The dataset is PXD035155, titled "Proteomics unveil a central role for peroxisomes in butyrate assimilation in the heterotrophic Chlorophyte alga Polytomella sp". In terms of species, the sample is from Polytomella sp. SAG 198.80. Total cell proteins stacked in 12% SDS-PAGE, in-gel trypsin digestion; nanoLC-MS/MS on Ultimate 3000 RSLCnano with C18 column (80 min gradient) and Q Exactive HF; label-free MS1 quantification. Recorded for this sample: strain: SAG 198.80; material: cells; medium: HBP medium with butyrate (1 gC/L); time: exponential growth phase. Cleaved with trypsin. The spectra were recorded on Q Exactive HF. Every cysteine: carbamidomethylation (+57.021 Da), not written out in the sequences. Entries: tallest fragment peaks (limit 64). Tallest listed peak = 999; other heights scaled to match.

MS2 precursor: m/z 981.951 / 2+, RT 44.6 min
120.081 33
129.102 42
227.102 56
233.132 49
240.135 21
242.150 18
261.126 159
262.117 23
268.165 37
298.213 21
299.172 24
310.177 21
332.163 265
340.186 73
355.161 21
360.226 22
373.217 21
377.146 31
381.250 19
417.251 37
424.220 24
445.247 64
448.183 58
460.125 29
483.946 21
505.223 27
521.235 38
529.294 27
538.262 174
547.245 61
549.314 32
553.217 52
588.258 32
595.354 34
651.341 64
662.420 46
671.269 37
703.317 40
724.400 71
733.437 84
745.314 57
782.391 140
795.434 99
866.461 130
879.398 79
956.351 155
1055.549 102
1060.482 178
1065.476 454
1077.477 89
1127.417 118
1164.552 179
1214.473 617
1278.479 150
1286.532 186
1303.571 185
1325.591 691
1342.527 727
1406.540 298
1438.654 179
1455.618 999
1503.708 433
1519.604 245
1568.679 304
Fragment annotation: 120.081 -> immonium F, 129.102 -> y1-H2O, 310.177 -> y2, 424.220 -> y3, 521.235 -> y4-NH3, 538.262 -> y4, 547.245 -> b5, 651.341 -> y5, 782.391 -> y6, 879.398 -> y7-H2O, 1060.482 -> y8, 1286.532 -> y10-NH3, 1303.571 -> y10
ID: VDFNALNEYDMINNYK
How sure: good
Other contenders: nothing close
PTMs: none; Elemental formula: C87H127N21O29S; Monoisotopic mass: 1961.8829 Da; Intensity explained: 14%; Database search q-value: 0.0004; Source protein: Uncharacterized protein (PPAR00522_LOCUS19758, A0A6U0YMX1); Position in protein: 83-98; Observed mass: 1961.887 Da; Order taken from the database: V1-A5, N7-E8, Y9-D10, Y15-K16
Further peaks fit a co-eluting peptide: AGIKPQEAAGGDDDIPELVGENFEEAAKA (3+), giving 242.150 -> b3, 360.226 -> y4, 595.354 -> b6, 724.400 -> b7, 795.434 -> b8, 1164.552 -> y11